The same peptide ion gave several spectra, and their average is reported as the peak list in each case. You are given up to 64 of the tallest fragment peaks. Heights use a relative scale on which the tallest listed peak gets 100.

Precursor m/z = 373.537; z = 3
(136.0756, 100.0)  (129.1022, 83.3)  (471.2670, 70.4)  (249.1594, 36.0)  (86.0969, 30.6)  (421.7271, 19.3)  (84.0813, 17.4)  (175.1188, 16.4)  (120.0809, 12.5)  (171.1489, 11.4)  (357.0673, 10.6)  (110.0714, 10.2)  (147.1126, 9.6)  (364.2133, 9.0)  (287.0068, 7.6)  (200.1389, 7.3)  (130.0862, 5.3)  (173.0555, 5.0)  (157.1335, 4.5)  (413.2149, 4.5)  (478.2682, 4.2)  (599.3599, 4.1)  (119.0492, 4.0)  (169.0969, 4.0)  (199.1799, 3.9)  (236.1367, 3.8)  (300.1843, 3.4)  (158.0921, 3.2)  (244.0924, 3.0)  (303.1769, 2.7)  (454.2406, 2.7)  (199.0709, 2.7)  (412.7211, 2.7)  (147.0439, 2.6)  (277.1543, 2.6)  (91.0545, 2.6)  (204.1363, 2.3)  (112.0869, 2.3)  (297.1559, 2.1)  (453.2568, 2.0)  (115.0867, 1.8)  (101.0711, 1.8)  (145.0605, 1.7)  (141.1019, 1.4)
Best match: YLN(+0.98)GAKPAGAR
Probability: 0.99
Calculated monoisotopic mass: 1117.5880 Da | Bond coverage: 7 of 10 | Organism: Escherichia coli
Fragment ions:
  175.12 y(1)
  303.18 y(3)
  471.27 y(5)
  236.14 y(5) 2+
  599.36 y(6)
  300.18 y(6) 2+
  364.21 y(8) 2+
  421.73 y(9) 2+
  478.27 y(10) 2+
  277.15 b(2)
  158.09 y(1)-NH3
  454.24 y(5)-NH3
  413.21 y(9)-NH3 2+
  249.16 a(2)
  141.10 internal PA-CO
  145.06 internal N(+0.98)G-CO
  169.10 internal PA
  173.06 internal N(+0.98)G
  200.14 internal AK
  244.09 internal N(+0.98)GA
  297.16 internal PAGA
  84.08 immonium K-NH3
  86.10 immonium L/I
  112.09 immonium R-NH3
  136.08 immonium Y

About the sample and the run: Sample origin: Escherichia coli. For these spectra the fragmentation method was HCD.